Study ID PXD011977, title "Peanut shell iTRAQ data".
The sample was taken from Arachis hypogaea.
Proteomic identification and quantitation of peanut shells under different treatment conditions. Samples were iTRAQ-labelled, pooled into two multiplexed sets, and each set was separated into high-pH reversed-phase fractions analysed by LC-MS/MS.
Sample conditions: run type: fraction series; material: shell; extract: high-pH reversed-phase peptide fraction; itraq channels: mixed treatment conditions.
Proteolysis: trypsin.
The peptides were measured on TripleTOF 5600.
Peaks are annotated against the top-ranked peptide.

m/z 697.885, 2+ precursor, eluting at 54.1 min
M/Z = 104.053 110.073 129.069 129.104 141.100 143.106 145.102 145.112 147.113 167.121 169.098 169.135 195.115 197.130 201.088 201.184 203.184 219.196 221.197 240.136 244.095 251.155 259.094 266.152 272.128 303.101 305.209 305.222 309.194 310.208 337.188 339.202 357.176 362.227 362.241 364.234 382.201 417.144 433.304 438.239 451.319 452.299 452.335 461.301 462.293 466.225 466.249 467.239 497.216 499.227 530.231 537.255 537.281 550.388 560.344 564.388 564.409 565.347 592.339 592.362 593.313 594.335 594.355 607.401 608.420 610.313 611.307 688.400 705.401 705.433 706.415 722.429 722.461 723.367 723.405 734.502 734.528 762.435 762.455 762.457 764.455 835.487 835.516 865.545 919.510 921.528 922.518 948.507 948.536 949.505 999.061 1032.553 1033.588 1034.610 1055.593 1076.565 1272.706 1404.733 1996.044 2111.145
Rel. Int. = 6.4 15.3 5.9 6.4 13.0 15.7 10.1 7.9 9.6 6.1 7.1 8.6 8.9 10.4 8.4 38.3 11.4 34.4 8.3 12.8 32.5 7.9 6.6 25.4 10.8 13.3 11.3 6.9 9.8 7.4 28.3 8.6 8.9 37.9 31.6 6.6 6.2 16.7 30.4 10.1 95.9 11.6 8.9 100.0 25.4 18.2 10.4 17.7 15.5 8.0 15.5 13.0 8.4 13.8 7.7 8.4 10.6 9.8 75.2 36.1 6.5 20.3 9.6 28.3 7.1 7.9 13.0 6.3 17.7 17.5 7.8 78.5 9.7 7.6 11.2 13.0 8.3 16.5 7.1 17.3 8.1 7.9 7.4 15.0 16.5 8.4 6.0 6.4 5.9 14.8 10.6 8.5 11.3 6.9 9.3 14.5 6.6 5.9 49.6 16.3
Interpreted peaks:
451.319,y1
564.409,y2
734.502,y4
865.545,y5
303.101,b2
417.144,b3
530.231,b4
433.304,y1-H2O
104.053,immonium M
Top hit: (ac)-MENIMGLIK(itraq8)
Confidence: 90%
Other possibilities: none
Modified residues: acetylation on the N-terminus and an iTRAQ 8-plex tag on K9
Formula: C54[13C]7H107N14[15N]O17S2
Monoisotopic mass: 1393.7616 Da
Intensity explained: 13%
Backbone bonds with an ion: 6 of 8
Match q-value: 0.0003
From protein: C2 domain-containing protein (Ahy_A04g020162, A0A445DHA9)
Position in protein: 1-9
Organism: Arachis hypogaea
Order taken from the database: M1-E2, G6-L7